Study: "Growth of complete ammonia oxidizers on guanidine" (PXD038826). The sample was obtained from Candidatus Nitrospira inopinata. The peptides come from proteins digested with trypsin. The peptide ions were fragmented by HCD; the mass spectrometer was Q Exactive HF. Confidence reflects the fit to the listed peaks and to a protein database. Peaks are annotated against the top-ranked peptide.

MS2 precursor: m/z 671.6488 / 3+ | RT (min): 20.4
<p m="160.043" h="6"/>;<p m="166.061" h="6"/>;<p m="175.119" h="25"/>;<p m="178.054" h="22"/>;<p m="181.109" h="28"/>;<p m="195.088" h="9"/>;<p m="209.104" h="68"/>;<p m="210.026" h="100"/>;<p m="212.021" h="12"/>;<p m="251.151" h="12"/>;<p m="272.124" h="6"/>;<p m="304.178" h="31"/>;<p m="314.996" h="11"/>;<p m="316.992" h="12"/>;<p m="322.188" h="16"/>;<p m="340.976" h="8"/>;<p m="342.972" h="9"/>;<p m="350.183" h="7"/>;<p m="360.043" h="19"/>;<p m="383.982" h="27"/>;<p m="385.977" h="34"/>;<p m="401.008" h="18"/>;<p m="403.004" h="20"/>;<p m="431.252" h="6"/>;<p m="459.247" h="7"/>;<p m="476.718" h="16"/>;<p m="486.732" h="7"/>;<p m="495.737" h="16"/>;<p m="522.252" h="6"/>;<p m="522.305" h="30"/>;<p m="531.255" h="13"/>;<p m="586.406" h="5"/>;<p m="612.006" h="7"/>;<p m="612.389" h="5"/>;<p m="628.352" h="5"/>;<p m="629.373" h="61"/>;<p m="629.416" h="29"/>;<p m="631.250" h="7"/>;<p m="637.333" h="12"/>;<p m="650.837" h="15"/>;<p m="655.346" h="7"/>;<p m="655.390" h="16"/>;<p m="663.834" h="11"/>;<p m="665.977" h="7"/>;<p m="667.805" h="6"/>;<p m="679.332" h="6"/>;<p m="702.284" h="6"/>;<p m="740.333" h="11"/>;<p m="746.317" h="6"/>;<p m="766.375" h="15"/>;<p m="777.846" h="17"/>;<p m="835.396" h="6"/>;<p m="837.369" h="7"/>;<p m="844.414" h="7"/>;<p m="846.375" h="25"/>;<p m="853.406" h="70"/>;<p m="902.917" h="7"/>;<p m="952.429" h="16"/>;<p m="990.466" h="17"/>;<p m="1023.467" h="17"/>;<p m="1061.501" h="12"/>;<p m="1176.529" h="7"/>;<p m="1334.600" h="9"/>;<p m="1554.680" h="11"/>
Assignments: y1 at 175.12 | y4 at 522.31 | y5 at 637.33 | y7 at 853.41 | y8 at 990.47 | y8(2+) at 495.74 | y9 at 1061.50 | y9(2+) at 531.26 | y10 at 1176.53 | y12 at 1334.60 | y12(2+) at 667.81 | y14 at 1554.68 | y14(2+) at 777.85 | y15(2+) at 846.38 | y16(2+) at 902.92 | b2 at 209.10 | b3 at 322.19 | b4 at 459.25 | b6 at 679.33 | b9 at 952.43 | b9(2+) at 476.72 | b10 at 1023.47 | b14(2+) at 746.32 | y7-18 at 835.40 | y8-18(2+) at 486.73 | y9-18(2+) at 522.25 | y13-18(2+) at 740.33 | y15-18(2+) at 837.37 | b3-18 at 304.18 | a2 at 181.11 | a4 at 431.25 | parent-17(3+) at 665.98 | int HG at 195.09 | int LH at 251.15
Putative peptide: HALHGYSADAHSEDFLSR, probability 0.99
Mods: none; Calculated mass: 2011.9137 Da; Mass error: +5.4 ppm; Matched intensity: 52%; Backbone bonds with an ion: 11 of 17; From protein: Multicopper oxidase (NITINOP_1014, A0A0S4KPR2); Location: 763-780; Organism: Candidatus Nitrospira